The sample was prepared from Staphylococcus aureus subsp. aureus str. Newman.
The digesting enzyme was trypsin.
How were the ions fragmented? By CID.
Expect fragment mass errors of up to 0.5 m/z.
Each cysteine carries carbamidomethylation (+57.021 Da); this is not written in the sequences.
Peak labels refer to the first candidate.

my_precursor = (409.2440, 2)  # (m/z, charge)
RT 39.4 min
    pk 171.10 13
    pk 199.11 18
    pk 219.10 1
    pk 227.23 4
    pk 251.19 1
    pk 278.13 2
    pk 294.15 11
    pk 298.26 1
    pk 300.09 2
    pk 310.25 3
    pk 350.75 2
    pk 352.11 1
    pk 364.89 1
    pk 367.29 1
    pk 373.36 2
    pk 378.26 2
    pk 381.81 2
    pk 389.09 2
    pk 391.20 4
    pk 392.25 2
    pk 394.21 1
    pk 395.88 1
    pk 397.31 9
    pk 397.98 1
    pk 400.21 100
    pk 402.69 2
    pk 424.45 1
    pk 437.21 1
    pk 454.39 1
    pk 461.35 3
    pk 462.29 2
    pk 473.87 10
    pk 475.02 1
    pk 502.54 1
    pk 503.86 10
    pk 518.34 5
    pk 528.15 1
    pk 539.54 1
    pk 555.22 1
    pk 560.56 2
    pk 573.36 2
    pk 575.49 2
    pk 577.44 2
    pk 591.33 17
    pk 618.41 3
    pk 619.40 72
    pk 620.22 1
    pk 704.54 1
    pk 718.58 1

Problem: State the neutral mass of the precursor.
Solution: Multiplying (m/z − 1.00728) by 2 gives a neutral mass of 816.473 Da.

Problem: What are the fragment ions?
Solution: y3+ +YLR(+10) at 461.35, y4+ +G at 518.34, y5+ +T at 619.40, y5++ at 310.25, b2+ +VV at 199.11, b3+ +T at 300.09, a2+ at 171.10, p-H2O++ at 400.21, y5+ 13C at 620.22

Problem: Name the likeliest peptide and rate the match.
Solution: VVTGYLR(+10) (prob. 0.98)

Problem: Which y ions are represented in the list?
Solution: y3, y4 and y5.